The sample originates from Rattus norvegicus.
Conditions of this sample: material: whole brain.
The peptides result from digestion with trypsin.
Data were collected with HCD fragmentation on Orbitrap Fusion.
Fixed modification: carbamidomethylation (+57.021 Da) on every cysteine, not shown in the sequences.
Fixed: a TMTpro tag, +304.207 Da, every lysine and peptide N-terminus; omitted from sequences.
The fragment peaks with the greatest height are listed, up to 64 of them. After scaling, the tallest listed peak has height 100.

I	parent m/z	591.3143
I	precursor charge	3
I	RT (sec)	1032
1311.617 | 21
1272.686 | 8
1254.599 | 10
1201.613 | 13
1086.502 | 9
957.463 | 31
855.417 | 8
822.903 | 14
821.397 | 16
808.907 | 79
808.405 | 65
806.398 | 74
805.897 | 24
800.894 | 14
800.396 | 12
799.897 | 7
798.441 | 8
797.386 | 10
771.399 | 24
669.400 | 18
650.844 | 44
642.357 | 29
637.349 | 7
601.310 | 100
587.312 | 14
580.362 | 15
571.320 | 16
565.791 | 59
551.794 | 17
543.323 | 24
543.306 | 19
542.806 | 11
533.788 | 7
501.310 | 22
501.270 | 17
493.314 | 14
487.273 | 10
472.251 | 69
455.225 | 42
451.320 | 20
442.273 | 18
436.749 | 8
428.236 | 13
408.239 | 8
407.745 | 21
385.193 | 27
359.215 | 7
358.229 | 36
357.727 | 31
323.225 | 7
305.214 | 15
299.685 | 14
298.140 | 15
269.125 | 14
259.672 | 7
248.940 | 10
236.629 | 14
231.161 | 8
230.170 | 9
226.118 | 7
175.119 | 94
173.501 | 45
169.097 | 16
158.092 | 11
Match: RGPAEGEEAVPAER (99%)
Formula: C68[13C]7H123N21[15N]2O26 | Monoisotopic mass: 1770.9185 Da | Mass error: +1.4 ppm | Share of listed intensity explained: 52% | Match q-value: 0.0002 | Protein: Protein phosphatase 1 regulatory subunit (Ppp1r12c, A0A0G2K4R1) | Position in protein: 635-648 | Organism: Rattus norvegicus | Measured neutral mass: 1770.921 Da | Residues the ladder does not order: P3-A4, P11-E13
Peak identities: 175.119 is y1, 472.251 is y4, 236.629 is y4(2+), 571.320 is y5, 642.357 is y6, 771.399 is y7, 957.463 is y9, 1086.502 is y10, 1254.599 is y12, 1311.617 is y13, 231.161 is b1(2+), 259.672 is b2(2+), 408.239 is b5(2+), 436.749 is b6(2+), 501.270 is b7(2+), 565.791 is b8(2+), 1201.613 is b9, 601.310 is b9(2+), 650.844 is b10(2+), 158.092 is y1-NH3, 455.225 is y4-NH3, 501.310 is b2-NH3, 299.685 is b3-NH3(2+), 669.400 is b4-NH3, 798.441 is b5-NH3, 428.236 is b6-NH3(2+), 169.097 is internal-PA, 226.118 is internal-GPA, 298.140 is internal-PAE, 305.214 is intact tag